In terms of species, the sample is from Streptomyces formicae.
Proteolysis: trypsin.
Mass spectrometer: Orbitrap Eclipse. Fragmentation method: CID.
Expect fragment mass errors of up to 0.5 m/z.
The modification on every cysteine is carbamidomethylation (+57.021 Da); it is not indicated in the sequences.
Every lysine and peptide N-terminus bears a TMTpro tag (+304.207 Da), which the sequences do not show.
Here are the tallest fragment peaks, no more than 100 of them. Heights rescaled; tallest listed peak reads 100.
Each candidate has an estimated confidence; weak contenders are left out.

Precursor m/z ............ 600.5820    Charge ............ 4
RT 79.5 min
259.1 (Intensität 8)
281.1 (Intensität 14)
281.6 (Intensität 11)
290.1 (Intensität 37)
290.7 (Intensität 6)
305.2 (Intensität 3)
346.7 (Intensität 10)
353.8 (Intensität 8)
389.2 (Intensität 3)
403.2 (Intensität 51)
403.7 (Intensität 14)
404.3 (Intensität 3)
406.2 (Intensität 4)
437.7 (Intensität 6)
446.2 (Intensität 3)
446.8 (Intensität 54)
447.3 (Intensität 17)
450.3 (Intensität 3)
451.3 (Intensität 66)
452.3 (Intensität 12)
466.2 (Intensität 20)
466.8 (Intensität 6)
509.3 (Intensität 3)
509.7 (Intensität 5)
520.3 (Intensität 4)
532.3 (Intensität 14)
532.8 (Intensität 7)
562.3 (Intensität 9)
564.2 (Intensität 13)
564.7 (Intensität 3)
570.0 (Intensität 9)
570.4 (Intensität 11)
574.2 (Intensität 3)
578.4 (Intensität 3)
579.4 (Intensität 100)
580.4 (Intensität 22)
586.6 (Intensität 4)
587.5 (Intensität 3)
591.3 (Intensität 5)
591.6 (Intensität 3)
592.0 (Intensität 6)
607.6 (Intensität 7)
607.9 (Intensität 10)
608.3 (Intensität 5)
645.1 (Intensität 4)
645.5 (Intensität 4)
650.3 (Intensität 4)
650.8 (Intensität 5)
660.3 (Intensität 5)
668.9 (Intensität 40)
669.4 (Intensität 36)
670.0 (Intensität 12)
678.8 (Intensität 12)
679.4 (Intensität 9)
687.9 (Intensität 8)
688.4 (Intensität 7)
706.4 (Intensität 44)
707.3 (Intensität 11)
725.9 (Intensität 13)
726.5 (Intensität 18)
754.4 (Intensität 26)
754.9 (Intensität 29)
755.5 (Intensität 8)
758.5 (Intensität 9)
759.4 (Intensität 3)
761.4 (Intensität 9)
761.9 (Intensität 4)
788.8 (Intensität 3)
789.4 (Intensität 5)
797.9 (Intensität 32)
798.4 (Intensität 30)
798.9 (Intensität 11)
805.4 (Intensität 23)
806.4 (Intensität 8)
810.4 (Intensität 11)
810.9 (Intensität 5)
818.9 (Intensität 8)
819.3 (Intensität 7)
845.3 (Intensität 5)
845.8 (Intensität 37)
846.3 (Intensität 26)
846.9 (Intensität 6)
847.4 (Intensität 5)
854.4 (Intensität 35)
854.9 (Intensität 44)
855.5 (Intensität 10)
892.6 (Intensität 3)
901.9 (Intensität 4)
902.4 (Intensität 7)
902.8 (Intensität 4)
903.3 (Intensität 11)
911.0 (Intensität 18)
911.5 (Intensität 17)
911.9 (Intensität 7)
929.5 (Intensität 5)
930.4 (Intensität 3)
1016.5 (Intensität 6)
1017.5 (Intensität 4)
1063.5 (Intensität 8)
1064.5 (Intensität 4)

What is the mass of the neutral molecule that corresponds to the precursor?
2398.299 Da = 4 × (m/z − 1.00728).

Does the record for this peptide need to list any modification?
No, none to report.

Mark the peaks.
- y2, 579.4
- y1, 451.3
- b15(2+), 854.9
- b5, 706.4
- y9(2+), 668.9
- y2(2+), 290.1
- y12(2+), 797.9
- y11(2+), 754.9
- b6, 805.4
- y2 isotope, 580.4
- b16(2+), 911.0
- b9(2+), 532.3
- y10(2+), 725.9
- y1 isotope, 452.3
- b12-H2O(2+), 678.8
- b5 isotope, 707.3
- y3(2+), 346.7
- b13(2+), 761.4
- y2-NH3, 562.3
- y7(2+), 570.0
- b9, 1063.5
- b6 isotope, 806.4
- b4, 591.3
- b3, 520.3
- b9 isotope, 1064.5
- b1, 406.2
- b7, 892.6

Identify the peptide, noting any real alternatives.
TGGADVSGNPTLFDAIQK (near certain)

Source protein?
Probable transcriptional regulatory protein KY5_1305c (KY5_1305c, A0A291Q478), residues 38 to 55.

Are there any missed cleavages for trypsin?
No, none.

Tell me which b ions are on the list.
b1, b3, b4, b5, b6, b7, b9, b13, b15 and b16.